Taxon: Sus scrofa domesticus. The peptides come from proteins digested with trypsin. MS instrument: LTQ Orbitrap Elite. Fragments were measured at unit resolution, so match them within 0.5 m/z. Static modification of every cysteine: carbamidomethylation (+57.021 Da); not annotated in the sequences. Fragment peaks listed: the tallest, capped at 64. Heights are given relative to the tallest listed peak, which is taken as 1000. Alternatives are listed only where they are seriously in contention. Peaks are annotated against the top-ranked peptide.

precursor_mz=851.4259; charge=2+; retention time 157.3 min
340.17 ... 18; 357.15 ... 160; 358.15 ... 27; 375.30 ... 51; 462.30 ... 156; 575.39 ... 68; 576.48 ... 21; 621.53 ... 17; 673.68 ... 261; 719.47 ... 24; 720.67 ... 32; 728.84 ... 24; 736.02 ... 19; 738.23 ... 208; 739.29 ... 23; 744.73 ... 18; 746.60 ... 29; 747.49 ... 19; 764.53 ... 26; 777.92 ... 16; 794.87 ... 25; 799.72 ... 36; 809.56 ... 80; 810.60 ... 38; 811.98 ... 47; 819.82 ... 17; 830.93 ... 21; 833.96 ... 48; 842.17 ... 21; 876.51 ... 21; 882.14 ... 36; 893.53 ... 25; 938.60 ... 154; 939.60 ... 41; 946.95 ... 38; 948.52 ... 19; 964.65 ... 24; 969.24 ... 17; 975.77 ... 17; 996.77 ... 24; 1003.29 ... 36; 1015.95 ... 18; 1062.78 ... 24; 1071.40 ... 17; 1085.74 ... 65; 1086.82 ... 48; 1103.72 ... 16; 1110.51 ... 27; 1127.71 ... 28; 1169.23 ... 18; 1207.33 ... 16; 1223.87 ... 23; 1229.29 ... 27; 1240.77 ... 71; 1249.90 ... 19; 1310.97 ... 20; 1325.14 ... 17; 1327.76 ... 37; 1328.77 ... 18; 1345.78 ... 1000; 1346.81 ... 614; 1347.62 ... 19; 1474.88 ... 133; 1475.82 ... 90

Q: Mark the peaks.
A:
| m/z | ion |
|---|---|
| 357.15 | b3+ |
| 358.15 | b3+ M+1 |
| 375.30 | y3+ |
| 462.30 | y4+ |
| 575.39 | y5+ |
| 576.48 | y5+ M+1 |
| 673.68 | y11++ |
| 738.23 | y12++ or y6+ |
| 746.60 | b6-H2O+ |
| 764.53 | b6+ |
| 809.56 | y7+ |
| 810.60 | y7+ M+1 |
| 876.51 | b7-NH3+ |
| 893.53 | b7+ |
| 938.60 | y8+ |
| 939.60 | y8+ M+1 |
| 964.65 | b8+ |
| 1085.74 | y9+ |
| 1086.82 | y9+ M+1 |
| 1110.51 | b9-NH3+ |
| 1127.71 | b9+ |
| 1240.77 | b10+ |
| 1345.78 | y11+ |
| 1346.81 | y11+ M+1 |
| 1474.88 | y12+ |
| 1475.82 | y12+ M+1 |

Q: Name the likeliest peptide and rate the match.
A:
- NLEPYFEAYISSLR (99%)